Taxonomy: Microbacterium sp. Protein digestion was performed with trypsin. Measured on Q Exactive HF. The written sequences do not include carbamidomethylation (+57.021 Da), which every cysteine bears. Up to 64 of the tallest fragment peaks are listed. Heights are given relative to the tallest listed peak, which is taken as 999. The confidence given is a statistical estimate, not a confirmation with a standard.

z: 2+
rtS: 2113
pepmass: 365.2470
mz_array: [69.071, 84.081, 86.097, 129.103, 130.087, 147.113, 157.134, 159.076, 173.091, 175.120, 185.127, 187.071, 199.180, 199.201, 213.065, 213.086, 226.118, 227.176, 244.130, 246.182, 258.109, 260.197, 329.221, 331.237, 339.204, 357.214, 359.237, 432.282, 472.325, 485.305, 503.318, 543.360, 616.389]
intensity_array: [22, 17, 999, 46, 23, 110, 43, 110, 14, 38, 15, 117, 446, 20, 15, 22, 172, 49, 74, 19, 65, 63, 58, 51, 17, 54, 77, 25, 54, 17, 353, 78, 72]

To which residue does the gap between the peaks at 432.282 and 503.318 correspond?
The two peaks differ by 71.036; this matches alanine (A), residue mass 71.037.

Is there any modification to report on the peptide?
No modifications to list.

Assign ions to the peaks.
147.11 (y1), 260.20 (y2), 331.24 (y3), 432.28 (y4), 503.32 (y5), 227.18 (b2), 129.10 (y1-H2O), 130.09 (y1-NH3), 485.31 (y5-H2O), 199.18 (a2), 157.13 (internal IA-CO), 173.09 (internal AT), 185.13 (internal IA), 226.12 (internal ATA-H2O), 244.13 (internal ATA), 357.21 (internal IATA), 84.08 (Imm-K-NH3), 86.10 (Imm-L/I)

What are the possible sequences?
LIATAIK, 99%

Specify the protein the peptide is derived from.
30S ribosomal protein S18 (rpsR, A0ACD4B6I2, Microbacterium maritypicum), residues 63 to 69.